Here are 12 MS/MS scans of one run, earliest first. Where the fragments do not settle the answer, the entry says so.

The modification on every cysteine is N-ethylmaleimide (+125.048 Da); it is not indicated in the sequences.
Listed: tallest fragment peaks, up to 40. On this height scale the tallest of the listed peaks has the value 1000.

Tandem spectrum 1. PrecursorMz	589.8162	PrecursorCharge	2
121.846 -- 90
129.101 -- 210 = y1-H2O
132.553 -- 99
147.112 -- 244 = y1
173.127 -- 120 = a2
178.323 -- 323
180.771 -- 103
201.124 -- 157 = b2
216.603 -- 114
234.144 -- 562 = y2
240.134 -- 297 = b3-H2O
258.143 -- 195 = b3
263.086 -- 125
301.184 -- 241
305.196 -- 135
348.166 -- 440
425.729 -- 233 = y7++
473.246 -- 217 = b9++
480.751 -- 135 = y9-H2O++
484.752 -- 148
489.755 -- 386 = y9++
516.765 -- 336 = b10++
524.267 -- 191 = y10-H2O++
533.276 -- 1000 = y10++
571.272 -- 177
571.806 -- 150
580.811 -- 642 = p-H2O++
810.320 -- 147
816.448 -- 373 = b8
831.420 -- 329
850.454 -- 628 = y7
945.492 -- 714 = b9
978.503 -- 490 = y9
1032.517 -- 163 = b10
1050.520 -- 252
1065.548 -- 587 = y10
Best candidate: ISGAPRPHESK
Reliability: secure, 99%
Alternatives: none found
Neutral mass: 1177.618 Da

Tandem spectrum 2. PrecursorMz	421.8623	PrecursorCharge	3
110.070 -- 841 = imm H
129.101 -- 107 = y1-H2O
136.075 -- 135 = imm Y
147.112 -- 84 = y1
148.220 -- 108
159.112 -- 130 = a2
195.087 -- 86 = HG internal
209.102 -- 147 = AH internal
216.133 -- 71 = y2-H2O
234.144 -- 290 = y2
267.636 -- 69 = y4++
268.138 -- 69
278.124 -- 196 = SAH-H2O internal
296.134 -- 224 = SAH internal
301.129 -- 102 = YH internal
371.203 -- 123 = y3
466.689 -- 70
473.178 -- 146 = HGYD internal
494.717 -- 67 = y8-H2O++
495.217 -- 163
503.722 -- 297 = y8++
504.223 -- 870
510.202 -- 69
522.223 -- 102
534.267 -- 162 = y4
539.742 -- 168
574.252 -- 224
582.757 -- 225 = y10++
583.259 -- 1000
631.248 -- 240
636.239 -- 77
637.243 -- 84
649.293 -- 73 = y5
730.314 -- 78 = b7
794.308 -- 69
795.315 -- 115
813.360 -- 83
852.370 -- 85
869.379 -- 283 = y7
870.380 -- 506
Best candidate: VSAHGYDYHSK
Reliability: secure, 99%
Alternatives: none found
Neutral mass: 1262.565 Da

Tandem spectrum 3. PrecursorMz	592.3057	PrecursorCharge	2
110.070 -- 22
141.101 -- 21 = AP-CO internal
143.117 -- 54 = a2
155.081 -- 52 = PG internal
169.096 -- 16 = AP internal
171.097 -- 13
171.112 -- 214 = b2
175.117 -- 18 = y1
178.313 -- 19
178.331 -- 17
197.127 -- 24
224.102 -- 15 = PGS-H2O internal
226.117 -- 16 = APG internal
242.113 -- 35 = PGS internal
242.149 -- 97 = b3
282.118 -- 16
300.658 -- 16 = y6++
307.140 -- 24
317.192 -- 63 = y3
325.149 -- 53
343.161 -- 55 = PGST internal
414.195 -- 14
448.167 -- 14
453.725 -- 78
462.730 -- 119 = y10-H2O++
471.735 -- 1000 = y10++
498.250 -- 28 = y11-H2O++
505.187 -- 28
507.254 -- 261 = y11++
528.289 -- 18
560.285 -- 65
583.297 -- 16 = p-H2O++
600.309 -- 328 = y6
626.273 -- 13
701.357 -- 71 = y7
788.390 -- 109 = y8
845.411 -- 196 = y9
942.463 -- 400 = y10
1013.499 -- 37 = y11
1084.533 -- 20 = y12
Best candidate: VAAPGSTPADAAR
Reliability: secure, 99%
Alternatives: none found
Protein's organism: Rhodotorula toruloides | Neutral mass: 1182.597 Da

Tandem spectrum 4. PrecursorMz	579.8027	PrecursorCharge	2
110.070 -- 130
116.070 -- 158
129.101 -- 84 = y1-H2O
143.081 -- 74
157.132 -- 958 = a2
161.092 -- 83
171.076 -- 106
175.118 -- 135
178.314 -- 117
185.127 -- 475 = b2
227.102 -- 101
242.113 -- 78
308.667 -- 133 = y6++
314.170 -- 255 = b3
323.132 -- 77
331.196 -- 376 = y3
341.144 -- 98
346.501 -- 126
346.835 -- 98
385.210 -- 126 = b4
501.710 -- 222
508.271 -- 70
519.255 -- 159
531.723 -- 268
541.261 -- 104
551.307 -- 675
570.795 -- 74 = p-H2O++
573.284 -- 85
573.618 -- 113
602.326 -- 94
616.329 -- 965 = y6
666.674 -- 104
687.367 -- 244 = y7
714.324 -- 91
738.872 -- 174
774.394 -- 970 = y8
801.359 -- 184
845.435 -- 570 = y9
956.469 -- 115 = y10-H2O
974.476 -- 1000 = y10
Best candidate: AIEASAPSTPSK
Reliability: secure, 99%
Alternatives: none found
Neutral mass: 1157.591 Da

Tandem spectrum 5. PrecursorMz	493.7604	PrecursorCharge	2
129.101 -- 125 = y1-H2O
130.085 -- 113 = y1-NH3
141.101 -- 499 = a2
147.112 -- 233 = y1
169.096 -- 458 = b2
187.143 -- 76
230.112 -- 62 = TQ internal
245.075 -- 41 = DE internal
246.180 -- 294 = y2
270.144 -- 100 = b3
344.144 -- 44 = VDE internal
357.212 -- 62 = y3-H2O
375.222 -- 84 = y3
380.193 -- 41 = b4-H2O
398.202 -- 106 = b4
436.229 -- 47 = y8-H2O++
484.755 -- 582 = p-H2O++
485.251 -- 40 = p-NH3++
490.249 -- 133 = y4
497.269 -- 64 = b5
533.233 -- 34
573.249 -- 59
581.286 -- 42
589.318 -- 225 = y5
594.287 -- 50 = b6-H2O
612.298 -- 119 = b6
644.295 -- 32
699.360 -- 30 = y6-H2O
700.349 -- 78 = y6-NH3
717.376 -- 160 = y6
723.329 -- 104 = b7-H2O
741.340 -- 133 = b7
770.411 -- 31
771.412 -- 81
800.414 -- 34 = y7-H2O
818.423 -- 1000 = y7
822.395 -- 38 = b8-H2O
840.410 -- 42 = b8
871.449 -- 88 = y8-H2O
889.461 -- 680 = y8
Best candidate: PATQVDEVK
Reliability: secure, 99%
Alternatives: none found
Protein's organism: Rhodotorula toruloides | Neutral mass: 985.506 Da

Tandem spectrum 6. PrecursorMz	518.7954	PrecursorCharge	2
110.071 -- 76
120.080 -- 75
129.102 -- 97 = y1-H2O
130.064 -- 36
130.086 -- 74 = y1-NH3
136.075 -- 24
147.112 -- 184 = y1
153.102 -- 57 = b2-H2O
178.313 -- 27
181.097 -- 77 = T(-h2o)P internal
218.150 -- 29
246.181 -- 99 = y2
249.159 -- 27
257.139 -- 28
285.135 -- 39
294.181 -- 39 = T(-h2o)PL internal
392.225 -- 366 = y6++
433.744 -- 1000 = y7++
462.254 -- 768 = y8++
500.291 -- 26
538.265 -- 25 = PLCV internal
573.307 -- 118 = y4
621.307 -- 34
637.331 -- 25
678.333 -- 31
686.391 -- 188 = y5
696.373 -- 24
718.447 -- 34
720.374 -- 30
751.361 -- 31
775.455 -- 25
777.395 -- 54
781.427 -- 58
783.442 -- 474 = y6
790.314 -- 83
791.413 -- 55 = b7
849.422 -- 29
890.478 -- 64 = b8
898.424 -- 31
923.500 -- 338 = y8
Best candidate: IGT(-h2o)PLCVVK
Reliability: favoured, 80%
Alternatives: none found
Neutral mass: 1035.576 Da

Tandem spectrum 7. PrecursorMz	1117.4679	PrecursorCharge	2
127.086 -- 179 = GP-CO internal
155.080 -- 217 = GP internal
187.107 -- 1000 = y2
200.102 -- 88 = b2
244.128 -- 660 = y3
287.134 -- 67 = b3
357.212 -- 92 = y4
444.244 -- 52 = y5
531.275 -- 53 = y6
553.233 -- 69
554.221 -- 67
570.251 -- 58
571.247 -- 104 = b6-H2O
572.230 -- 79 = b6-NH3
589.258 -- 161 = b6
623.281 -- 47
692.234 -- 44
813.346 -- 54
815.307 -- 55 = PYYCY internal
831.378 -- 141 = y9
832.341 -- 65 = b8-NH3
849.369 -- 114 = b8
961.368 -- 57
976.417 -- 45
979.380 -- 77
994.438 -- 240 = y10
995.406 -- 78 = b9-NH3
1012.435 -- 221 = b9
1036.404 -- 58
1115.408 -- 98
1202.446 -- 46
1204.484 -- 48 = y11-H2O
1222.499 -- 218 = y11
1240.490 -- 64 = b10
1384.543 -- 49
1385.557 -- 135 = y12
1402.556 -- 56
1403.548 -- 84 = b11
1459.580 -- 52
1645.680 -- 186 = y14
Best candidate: AQSSTNPYYCYN(deam)GQSSLGPA
Reliability: probable, 85%
Alternatives: AQSSTNPYYCYNGQ(deam)SSLGPA (outside chance, 10%)
Protein's organism: Rhodotorula toruloides | Neutral mass: 2232.921 Da

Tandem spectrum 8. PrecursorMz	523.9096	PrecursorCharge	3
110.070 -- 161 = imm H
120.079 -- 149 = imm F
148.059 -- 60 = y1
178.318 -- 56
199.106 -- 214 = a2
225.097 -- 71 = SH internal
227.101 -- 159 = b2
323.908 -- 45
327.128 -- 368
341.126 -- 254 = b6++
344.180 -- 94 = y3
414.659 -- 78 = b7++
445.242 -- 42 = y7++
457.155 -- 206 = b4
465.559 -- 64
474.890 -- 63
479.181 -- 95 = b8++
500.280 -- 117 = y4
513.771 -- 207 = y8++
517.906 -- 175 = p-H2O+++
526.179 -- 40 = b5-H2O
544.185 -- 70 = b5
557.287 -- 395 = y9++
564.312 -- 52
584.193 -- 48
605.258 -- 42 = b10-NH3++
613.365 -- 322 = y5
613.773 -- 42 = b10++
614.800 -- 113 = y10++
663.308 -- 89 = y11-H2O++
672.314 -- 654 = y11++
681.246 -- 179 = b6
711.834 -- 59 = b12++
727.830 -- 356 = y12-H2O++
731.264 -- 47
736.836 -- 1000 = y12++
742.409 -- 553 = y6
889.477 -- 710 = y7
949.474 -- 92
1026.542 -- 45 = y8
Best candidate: PEDDSHFELRPVE
Reliability: secure, 99%
Alternatives: none found
Neutral mass: 1568.707 Da

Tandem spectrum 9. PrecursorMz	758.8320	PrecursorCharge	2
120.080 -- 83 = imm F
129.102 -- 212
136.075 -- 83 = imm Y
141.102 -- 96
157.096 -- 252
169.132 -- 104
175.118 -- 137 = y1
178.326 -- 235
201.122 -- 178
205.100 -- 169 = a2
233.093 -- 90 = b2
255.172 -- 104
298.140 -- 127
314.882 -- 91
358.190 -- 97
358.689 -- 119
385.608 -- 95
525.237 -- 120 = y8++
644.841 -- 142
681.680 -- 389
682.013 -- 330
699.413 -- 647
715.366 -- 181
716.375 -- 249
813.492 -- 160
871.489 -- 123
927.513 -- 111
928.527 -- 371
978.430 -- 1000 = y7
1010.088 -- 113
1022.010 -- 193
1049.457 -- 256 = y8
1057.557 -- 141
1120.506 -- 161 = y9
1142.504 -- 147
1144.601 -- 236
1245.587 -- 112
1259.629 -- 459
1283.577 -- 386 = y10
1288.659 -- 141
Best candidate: TMYAAPDFEEWR selected as M+1
Reliability: probable, 85%
Alternatives: none found
Neutral mass: 1515.649 Da (M+1 peak)

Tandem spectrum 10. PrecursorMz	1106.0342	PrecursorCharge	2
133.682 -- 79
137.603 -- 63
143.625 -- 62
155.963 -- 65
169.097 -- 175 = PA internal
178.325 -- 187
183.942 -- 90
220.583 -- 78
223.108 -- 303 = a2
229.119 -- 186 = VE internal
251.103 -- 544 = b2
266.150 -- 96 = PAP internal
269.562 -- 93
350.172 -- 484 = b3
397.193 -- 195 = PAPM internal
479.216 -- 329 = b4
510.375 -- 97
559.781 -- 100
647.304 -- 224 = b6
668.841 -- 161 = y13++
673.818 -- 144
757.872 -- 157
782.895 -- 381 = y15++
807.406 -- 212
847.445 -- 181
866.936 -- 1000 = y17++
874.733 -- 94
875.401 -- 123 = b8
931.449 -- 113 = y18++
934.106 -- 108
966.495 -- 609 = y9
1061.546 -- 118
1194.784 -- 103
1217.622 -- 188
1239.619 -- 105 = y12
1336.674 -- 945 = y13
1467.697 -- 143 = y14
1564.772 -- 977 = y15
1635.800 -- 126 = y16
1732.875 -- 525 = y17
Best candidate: SYVEPAPMPSSVPHVDELGVT
Reliability: probable, 90%
Alternatives: none found
Protein's organism: Rhodotorula toruloides | Neutral mass: 2210.054 Da

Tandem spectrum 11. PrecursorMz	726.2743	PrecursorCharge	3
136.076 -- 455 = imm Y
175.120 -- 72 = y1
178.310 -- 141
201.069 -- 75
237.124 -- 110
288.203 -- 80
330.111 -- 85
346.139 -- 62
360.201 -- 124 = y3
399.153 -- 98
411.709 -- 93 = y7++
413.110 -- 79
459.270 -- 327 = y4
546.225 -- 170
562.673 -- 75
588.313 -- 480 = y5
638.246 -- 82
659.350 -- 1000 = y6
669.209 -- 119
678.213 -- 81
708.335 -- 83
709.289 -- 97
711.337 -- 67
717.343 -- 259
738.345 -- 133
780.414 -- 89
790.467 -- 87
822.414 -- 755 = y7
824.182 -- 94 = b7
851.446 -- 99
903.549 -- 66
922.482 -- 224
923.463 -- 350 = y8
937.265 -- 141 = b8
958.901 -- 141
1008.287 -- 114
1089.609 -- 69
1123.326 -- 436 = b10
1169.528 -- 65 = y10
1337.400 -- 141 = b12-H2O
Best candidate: ADGSPCDLADMTYAEVNAR with an iron(III) ion in place of three protons (+52.911 Da) (unlocalised)
Reliability: probable, 90%
Alternatives: none found
Neutral mass: 2175.801 Da

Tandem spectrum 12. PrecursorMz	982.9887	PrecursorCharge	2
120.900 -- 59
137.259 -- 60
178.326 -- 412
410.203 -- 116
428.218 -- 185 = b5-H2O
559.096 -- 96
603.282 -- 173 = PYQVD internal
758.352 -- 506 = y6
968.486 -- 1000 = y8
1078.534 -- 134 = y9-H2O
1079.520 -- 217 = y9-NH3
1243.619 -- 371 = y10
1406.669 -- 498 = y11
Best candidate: ISASSIYFQPLPYQVDH
Reliability: probable, 90%
Alternatives: none found
Neutral mass: 1963.963 Da

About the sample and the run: Species listed for the study: Yarrowia lipolytica and Rhodotorula toruloides. The sample: strain: IFO0880; material: cells; method: label-free data-dependent acquisition, Orbitrap Fusion Lumos. Protease for the digest: trypsin. Peptide fragmentation: HCD.